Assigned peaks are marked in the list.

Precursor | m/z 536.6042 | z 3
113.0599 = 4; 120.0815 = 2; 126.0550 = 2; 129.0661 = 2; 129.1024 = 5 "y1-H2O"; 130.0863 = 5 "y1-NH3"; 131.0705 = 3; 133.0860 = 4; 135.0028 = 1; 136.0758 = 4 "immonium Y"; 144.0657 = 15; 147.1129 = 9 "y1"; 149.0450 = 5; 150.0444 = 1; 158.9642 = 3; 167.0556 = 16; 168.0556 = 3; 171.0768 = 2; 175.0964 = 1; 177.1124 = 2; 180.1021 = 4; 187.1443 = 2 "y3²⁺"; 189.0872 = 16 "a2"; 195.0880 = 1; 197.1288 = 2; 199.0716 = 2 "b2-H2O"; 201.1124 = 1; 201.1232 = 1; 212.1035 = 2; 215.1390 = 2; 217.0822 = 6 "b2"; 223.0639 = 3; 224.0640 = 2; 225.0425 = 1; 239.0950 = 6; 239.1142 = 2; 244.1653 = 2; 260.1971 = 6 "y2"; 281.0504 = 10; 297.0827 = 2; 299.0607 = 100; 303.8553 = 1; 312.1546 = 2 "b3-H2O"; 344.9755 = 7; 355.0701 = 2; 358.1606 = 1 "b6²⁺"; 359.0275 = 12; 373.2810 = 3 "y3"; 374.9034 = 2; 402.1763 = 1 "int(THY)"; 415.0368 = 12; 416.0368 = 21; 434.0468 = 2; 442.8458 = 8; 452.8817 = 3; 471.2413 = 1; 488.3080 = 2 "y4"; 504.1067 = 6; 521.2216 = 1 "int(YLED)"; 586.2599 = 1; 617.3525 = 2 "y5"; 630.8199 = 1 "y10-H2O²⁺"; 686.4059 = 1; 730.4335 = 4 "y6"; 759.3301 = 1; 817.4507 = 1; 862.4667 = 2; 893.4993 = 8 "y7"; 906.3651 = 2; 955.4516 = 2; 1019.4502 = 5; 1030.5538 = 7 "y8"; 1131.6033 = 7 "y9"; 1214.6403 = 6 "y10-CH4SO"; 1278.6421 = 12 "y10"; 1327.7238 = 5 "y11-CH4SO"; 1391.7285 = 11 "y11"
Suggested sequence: DTLM[Oxidation]THYLEDILK [confident]
Modified residues: oxidation on M4; Elemental formula: C71H114N16O24S; Calculated mass: 1606.7913 Da; Mass error: -0.3 ppm; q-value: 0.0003; Protein's organism: Nitrososphaera viennensis; Observed mass: 1606.791 Da; Stretches of unproven order: D1-T2

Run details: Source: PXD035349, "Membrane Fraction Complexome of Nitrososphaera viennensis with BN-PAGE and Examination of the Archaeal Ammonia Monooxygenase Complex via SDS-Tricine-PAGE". Taxon: Nitrososphaera viennensis EN76. Recorded for this sample: strain: EN76; material: membrane fraction; medium: freshwater medium with ammonium chloride and pyruvate; setting: continuous bioreactor culture; extract: n-dodecyl-beta-D-maltoside solubilised membrane proteins, gel bands. Protease for the digest: trypsin. Data were collected on Q Exactive HF. Fragment m/z values are singly charged equivalents where a charge could be assigned, and as recorded otherwise.